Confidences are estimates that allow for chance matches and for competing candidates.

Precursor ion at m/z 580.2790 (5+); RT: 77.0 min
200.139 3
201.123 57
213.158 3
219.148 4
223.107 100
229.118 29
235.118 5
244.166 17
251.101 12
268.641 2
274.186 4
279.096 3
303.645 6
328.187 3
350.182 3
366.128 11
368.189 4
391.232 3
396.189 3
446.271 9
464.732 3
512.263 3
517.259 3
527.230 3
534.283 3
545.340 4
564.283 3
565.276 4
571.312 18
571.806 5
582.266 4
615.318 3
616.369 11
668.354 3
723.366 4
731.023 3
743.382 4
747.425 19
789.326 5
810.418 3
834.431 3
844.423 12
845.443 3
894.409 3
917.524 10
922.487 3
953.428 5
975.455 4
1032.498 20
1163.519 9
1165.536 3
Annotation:
- 244.166: y2 +PK
- 391.232: y3 +F
- 615.318: y5 +SH
- 743.382: y6 +Q
- 844.423: y7 +T
- 975.455: y8 +M
- 1032.498: y9 +G
- 1163.519: y10 +M
- 582.266: y10++
- 731.023: y19+++
- 251.101: b2 +SY
- 366.128: b3 +D
- 953.428: b17-NH3++
- 223.107: a2
- 201.123: int(DL-CO)
- 213.158: int(LV)
- 229.118: int(DL)
- 235.118: int(PH)
- 279.096: int(YD)
- 328.187: int(DLV)
- 564.283: int(PHSNK)
Best hit: SYDLVEPHSNKFVFAMGMTQSHFPK
Match confidence: 0.90
PTMs: none
Precursor error: -3.1 ppm
Cleavages seen: 11 of 24
Protein match: ATP-dependent helicase/deoxyribonuclease subunit B (rexB, A0AAX1K2X4)
Residues: 550-574
Taxon: Streptococcus mutans

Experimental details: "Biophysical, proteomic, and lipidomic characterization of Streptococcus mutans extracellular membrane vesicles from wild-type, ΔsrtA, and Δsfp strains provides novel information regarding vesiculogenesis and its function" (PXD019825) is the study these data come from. Material from Streptococcus mutans serotype C was analysed. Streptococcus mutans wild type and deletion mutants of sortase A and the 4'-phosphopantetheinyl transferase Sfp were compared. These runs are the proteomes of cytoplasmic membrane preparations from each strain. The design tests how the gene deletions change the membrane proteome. Recorded for this sample: material: cytoplasmic membrane; medium: Terleckyj defined medium; genotype: srtA deletion. Protease used: trypsin. Recorded on Q Exactive HF.